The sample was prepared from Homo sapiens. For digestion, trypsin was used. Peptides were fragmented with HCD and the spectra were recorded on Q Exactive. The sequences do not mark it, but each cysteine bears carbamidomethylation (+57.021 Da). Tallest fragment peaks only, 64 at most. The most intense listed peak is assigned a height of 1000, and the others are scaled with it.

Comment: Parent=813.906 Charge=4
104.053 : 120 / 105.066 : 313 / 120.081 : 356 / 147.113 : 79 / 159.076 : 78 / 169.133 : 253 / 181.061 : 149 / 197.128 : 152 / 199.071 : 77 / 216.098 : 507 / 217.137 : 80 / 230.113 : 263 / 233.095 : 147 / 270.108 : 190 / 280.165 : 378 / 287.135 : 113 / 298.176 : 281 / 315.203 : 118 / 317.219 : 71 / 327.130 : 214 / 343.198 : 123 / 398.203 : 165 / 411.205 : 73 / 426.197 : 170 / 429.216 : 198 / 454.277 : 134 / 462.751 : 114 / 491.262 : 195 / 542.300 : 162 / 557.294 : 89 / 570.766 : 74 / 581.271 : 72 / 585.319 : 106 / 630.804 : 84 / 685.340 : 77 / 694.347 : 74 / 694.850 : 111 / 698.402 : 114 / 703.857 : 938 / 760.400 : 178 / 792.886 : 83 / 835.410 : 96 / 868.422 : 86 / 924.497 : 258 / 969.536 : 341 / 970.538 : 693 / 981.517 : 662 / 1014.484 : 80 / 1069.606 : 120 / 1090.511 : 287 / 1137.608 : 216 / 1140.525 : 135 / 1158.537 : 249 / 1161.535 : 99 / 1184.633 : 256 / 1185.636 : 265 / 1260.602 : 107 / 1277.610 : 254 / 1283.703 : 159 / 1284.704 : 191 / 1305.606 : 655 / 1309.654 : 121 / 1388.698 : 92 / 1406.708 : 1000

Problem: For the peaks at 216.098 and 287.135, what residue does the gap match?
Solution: A gap of 71.037 fits alanine (A), residue mass 71.037.

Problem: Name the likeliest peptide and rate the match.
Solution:
1. SQAEDVRVEGSFPVTMLPGDGVGPELMHAVK | near certain

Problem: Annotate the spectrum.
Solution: 104.053 [M immonium], 120.081 [F immonium], 147.113 [y1], 169.133 [int(PV-CO)], 197.128 [int(PV)], 199.071 [b2-NH3], 216.098 [b2], 233.095 [int(TM)], 270.108 [b3-NH3], 280.165 [int(PVT-H2O)], 287.135 [b3], 298.176 [int(PVT)], 317.219 [y3], 327.130 [int(PGDG)], 426.197 [int(PGDGV)], 429.216 [int(PVTM)], 454.277 [y4], 462.751 [y8(2+)], 491.262 [y9(2+)], 542.300 [int(PVTML)], 570.766 [b11-H2O(2+)], 585.319 [y5], 694.850 [y14-H2O(2+)], 698.402 [y6], 703.857 [y14(2+)], 760.400 [y15(2+)], 792.886 [b15-H2O(2+)], 868.422 [b8-NH3], 924.497 [y8], 981.517 [y9], 1014.484 [b9], 1137.608 [y11], 1140.525 [b11-H2O], 1158.537 [b11], 1277.610 [a12], 1305.606 [b12], 1309.654 [y13], 1388.698 [y14-H2O], 1406.708 [y14]

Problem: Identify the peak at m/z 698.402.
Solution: Assignment for m/z 698.402: y6, i.e. the last 6 residues (LMHAVK), charge 1+.

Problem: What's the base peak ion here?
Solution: Ion: y14. m/z: 1406.708. Corresponds to the last 14 residues (PGDGVGPELMHAVK), charge 1+.